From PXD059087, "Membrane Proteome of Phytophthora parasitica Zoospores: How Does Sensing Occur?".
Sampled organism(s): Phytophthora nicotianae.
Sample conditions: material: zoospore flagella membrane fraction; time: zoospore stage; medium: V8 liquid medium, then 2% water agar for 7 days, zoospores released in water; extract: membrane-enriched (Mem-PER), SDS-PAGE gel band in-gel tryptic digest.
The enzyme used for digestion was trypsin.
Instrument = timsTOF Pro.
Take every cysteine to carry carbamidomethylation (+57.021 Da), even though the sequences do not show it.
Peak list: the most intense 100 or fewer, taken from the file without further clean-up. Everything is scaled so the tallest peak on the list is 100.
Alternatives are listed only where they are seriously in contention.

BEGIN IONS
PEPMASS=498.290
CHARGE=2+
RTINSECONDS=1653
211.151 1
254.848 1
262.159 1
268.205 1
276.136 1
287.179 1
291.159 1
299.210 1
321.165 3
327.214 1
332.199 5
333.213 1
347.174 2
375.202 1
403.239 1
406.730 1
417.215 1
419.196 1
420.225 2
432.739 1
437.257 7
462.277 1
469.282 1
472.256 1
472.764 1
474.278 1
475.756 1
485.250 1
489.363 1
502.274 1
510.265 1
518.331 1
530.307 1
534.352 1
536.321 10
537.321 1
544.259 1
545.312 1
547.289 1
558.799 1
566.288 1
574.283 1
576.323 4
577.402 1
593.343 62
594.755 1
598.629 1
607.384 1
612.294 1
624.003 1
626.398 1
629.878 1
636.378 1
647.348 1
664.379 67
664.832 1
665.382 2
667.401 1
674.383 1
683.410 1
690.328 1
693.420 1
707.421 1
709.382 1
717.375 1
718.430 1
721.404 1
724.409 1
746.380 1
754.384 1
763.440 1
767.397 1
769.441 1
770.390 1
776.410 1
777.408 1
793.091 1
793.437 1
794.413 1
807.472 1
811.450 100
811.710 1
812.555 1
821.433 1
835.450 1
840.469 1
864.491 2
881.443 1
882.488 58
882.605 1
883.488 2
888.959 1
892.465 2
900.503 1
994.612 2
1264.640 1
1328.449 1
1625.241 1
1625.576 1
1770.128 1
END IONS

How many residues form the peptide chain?
Peptide length = 9 residues.

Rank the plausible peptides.
IAFAGVVYR (confidence 0.99)

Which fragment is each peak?
* 437.26 = y3
* 536.32 = y4
* 593.34 = y5
* 664.38 = y6
* 811.45 = y7
* 882.49 = y8
* 332.20 = b3
* 403.24 = b4
* 420.23 = y3-NH3
* 647.35 = y6-NH3
* 276.14 = int FAG
* 347.17 = int AFAG
* 375.20 = int FAGV
* 537.32 = y4 13C
* 665.38 = y6 13C
* 883.49 = y8 13C

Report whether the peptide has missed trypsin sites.
No, none.

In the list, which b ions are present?
b3 and b4.

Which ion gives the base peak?
Peak at m/z 811.450, assigned y7: the last 7 residues (FAGVVYR), charge 1+.